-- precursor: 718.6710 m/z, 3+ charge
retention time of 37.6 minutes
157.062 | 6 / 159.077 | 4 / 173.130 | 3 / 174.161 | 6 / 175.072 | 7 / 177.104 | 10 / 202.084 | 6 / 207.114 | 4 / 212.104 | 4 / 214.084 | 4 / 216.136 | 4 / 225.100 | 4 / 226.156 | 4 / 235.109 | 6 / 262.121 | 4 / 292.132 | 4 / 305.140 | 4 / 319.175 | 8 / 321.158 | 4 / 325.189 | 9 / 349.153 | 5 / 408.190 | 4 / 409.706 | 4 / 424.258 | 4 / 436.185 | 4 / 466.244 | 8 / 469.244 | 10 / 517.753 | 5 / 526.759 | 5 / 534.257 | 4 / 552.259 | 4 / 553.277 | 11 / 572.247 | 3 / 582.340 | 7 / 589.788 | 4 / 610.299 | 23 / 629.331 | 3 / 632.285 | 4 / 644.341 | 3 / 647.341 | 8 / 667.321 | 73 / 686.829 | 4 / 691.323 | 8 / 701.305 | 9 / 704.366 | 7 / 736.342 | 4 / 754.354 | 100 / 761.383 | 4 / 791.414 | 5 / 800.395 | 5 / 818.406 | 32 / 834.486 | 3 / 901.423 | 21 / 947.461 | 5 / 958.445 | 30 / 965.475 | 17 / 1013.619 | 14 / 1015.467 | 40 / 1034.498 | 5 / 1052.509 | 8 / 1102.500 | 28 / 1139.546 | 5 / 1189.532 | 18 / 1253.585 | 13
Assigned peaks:
319.175 → y3 +SRG
466.244 → y4 +F
553.277 → y5 +S
610.299 → y6 +G
667.321 → y7 +G
754.354 → y8 +S
901.423 → y9 +F
958.445 → y10 +G
1015.467 → y11 +G
1102.500 → y12 +S
1189.532 → y13 +S
175.072 → b2 +SS
534.257 → b6
647.341 → b7 +L
704.366 → b8 +G
761.383 → b9 +G
818.406 → b10 +G
409.706 → b10^2+
965.475 → b11 +F
1052.509 → b12 +S
526.759 → b12^2+
1139.546 → b13 +S
1253.585 → b15 +GG
736.342 → y8-H2O
157.062 → b2-H2O
629.331 → b7-H2O
800.395 → b10-H2O
947.461 → b11-H2O
1034.498 → b12-H2O
517.753 → b12-H2O^2+
202.084 → internal SGG
207.114 → internal FS-CO
216.136 → internal SK
235.109 → internal FS
262.121 → internal GGF
292.132 → internal GFS
349.153 → internal GGFS
Candidate peptides: {"SSSKGSLGGGFSSGGFSGGSFSRG": "99%"}
Mods: none
Molecular formula: C90H136N28O34
Monoisotopic mass: 2152.9774 Da
Share of listed intensity explained: 78%
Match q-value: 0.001
Protein match: Keratin, type I cytoskeletal 10 (KRT10, P13645)
Protein positions: 37-60
Protein's organism: Homo sapiens
Precursor neutral mass: 2152.991 Da

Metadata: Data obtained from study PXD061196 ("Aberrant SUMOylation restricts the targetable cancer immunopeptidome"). This sample is of Homo sapiens origin. Experimental condition: strain: Karpas-1106P; material: cells (cell line); health: primary mediastinal large B-cell lymphoma; extract: HLA class-I bound peptides (W6/32 immunopurification). Digestion: none; peptides measured without protease treatment. Fragmentation was carried out by HCD, with Q Exactive as the instrument.